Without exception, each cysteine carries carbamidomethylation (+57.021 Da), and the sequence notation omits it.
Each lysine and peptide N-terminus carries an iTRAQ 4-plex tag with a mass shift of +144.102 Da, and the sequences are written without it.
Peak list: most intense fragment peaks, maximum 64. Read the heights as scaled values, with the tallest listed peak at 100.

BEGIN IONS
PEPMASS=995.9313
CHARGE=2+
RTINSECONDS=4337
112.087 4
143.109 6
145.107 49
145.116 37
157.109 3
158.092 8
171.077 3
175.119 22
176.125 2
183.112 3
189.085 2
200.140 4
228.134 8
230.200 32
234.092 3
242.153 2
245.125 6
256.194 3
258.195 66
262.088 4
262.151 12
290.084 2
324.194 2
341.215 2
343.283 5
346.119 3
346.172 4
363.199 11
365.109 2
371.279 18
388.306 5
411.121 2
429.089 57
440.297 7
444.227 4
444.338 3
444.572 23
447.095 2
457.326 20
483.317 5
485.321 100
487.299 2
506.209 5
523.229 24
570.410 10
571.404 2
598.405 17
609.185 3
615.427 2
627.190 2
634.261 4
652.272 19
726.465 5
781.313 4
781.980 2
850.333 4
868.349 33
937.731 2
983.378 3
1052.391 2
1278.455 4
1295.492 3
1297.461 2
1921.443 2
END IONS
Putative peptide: LLNLQDS(+79.97)DSEECTSR [0.99]
Mods: phosphorylation on S7
Chemical formula: C73[13C]3H128N22[15N]O35PS
Precursor error: +0.4 ppm
Bonds covered: 13 of 14
Source protein: Enhancer of polycomb homolog 2 (EPC2, Q52LR7)
Protein positions: 532-546
Protein's organism: Homo sapiens
Precursor neutral mass: 1989.848 Da
Assignments: {"y1": 175.12, "y2": 262.15, "y3": 363.20, "y4": 523.23, "y5": 652.27, "y6": 781.31, "y7": 868.35, "y8": 983.38, "b1": 258.20, "b2": 371.28, "b3": 485.32, "b4": 598.41, "b5": 726.47, "y1-18": 157.11, "y1-17": 158.09, "y2-17": 245.13, "y3-17": 346.17, "y5-18": 634.26, "y7-18": 850.33, "y9-98": 1052.39, "y11-98": 1295.49, "a1": 230.20, "a2": 343.28, "a3": 457.33, "a4": 570.41, "int TS-18": 171.08, "int TS": 189.09, "int LN-28": 200.14, "int LN": 228.13, "int CT-28": 234.09, "int LQ": 242.15, "int CT": 262.09, "int EC": 290.08, "int LNL": 341.22, "immonium R-17": 112.09, "intact tag": 145.11, "y1 M+1": 176.13, "a4 M+1": 571.40}

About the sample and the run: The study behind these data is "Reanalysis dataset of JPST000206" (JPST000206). The sample was taken from Homo sapiens. Quantitative phosphoproteomics comparing a metastatic clone of the colorectal cancer cell line HCT116 with its non-metastatic parent clone. Conditions of this sample: strain: HCT116; material: cells; extract: IMAC phosphopeptide enrichment; itraq mix: metastatic clone (116, 117) and non-metastatic parent clone (114, 115). The peptides result from digestion with trypsin. The peptides were measured on LTQ Orbitrap Velos.